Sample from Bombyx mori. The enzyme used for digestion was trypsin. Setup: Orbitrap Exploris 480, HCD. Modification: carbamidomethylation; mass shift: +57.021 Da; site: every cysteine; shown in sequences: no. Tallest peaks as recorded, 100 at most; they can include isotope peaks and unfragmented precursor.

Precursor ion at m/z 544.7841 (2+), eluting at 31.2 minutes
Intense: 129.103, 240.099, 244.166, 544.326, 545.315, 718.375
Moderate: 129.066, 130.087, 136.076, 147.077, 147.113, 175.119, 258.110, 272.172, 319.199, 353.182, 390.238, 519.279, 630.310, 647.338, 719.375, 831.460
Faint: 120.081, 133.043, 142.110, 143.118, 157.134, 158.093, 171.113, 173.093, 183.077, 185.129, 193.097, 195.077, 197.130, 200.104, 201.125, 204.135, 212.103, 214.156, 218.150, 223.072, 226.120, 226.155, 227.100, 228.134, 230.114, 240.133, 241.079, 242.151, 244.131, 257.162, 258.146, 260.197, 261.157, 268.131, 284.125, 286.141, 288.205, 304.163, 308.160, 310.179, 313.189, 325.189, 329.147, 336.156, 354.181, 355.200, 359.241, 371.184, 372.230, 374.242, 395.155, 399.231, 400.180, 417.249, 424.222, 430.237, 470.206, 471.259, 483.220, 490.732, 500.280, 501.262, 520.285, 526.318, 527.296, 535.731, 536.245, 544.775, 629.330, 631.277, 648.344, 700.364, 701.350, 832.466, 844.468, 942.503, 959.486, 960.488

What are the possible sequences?
EQLAQEATAK - very strong, 99%

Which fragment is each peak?
129.103: y1-H2O, 130.087: y1-NH3, 147.113: y1, 157.134: LA-CO internal, 173.093: AT internal, 185.129: LA internal, 200.104: AQ internal, 201.125: y2-NH3, 214.156: QL-CO internal, 218.150: y2, 226.120: ATA-H2O internal, 230.114: a2, 240.099: b2-H2O, 242.151: QL internal, 244.131: ATA internal, 258.110: b2, 313.189: QLA internal, 319.199: y3, 329.147: AQE internal, 353.182: b3-H2O, 390.238: y4, 424.222: b4-H2O, 471.259: y9-H2O^2+, 519.279: y5, 520.285: y5 13C, 629.330: y6-H2O, 630.310: y6-NH3, 647.338: y6, 648.344: y6 13C, 700.364: y7-H2O, 701.350: y7-NH3, 718.375: y7, 719.375: y7 13C, 831.460: y8, 832.466: y8 13C

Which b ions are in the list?
b2.